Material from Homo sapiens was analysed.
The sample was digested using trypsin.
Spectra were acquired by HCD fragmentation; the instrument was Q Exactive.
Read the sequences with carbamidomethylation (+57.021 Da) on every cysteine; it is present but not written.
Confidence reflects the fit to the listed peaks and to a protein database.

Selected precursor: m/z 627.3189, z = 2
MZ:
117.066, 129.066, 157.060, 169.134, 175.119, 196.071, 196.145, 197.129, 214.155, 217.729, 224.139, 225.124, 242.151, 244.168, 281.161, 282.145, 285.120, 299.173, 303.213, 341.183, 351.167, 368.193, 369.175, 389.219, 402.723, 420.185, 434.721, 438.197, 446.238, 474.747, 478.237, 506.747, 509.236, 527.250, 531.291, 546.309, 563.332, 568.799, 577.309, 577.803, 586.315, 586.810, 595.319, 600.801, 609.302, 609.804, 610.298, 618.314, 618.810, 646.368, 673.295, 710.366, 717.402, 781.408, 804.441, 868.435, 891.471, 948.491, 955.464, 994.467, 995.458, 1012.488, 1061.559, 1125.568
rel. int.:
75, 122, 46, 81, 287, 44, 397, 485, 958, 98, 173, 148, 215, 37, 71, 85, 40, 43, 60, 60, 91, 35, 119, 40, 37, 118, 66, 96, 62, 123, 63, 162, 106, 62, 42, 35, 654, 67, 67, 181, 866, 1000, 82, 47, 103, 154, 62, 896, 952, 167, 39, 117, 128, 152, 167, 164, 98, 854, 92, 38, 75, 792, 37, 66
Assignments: 175.119 y1 | 303.213 y2 | 563.332 y4 | 710.366 y5 | 781.408 y6 | 868.435 y7 | 434.721 y7 2+ | 955.464 y8 | 478.237 y8 2+ | 1012.488 y9 | 506.747 y9 2+ | 1125.568 y10 | 242.151 b2 | 299.173 b3 | 546.309 y4-NH3 | 646.368 y5-CH4SO | 717.402 y6-CH4SO | 804.441 y7-CH4SO | 402.723 y7-CH4SO 2+ | 891.471 y8-CH4SO | 446.238 y8-CH4SO 2+ | 948.491 y9-CH4SO | 995.458 y9-NH3 | 474.747 y9-CH4SO 2+ | 224.139 b2-H2O | 225.124 b2-NH3 | 281.161 b3-H2O | 282.145 b3-NH3 | 368.193 b4-H2O | 369.175 b4-NH3 | 527.250 b6-NH3 | 673.295 b7-H2O | 214.155 a2 | 595.319 precursor-CH4SO 2+ | 618.314 precursor-H2O 2+ | 618.810 precursor-NH3 2+ | 389.219 internal PYK
Putative peptide: QIGSSAM(ox)PYKR, 0.99
Modified residues: oxidation on M7 | Formula: C53H88N16O17S | Calculated monoisotopic mass: 1252.6234 Da | Intensity explained: 65% | Protein match: Adenylosuccinate lyase (ADSL, P30566) | Position in protein: 286-296 | Cleavage: one end was not made by the enzyme